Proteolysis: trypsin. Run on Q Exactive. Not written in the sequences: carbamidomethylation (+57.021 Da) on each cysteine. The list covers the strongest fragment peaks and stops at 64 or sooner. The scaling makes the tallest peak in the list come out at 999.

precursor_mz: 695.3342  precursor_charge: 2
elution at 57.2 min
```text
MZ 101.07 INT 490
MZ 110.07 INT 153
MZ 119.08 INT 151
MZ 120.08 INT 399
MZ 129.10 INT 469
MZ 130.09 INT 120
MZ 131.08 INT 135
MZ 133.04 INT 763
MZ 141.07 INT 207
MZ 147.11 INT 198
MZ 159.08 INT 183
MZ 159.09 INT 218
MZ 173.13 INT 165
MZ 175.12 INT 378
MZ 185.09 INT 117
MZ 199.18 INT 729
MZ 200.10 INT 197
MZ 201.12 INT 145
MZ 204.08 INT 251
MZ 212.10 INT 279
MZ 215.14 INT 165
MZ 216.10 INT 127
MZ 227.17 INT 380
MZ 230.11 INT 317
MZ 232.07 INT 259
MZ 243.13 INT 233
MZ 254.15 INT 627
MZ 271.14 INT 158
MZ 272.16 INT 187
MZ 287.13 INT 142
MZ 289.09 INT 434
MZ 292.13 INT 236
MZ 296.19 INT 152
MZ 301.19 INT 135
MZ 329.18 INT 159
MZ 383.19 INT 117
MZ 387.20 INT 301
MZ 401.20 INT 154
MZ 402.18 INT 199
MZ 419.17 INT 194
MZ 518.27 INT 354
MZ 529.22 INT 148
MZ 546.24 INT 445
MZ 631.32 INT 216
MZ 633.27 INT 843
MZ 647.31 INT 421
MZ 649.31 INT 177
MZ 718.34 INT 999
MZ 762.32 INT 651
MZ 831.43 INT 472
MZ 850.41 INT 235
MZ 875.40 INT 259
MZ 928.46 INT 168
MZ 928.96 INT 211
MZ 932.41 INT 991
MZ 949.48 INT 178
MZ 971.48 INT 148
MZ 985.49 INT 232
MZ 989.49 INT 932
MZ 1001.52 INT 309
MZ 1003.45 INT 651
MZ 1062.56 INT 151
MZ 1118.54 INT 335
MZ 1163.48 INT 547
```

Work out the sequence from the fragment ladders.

With m/z 695.3342 and charge 2+, the precursor has a neutral mass of 1388.654 Da.

y series, read from the C-terminus, starting from water plus a proton (19.018):
y1 175.12: +156.10 = R
y? 546.24: +371.12 = an open gap
y? 633.27: +87.03 = S
y? 762.32: +129.05 = E
y? 875.40: +113.08 = L/I
y? 932.41: +57.01 = G
y? 1003.45: +71.04 = A
y? 1163.48: +160.03 = C(+57.02)
MH+ minus the last y ion: 226.18 = tentatively L/I + L/I

b ladder as read from the N-terminus, with a proton (1.007) as the base:
b2 227.17: +226.16 = tentatively L/I + L/I
b3 387.20: +160.03 = C(+57.02)

Result: (226.16 Da)CAGLES(371.12 Da)R, incomplete where a mass is shown. Any L could be I.

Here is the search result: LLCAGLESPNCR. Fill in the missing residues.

226.16: LL, 226.168 by calculation
371.12: PNC[+57.0215], 371.126 by calculation
Calculated mass 1388.654 Da; observed 1388.654 Da.

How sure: confident, 99%
Identified fragments: 175.12 -> y1; 546.24 -> y4; 633.27 -> y5; 762.32 -> y6; 875.40 -> y7; 932.41 -> y8; 1003.45 -> y9; 1163.48 -> y10; 227.17 -> b2; 387.20 -> b3; 529.22 -> y4-NH3; 199.18 -> a2; 289.09 -> int CAG; 402.18 -> int LCAG; 133.04 -> immonium C(cam)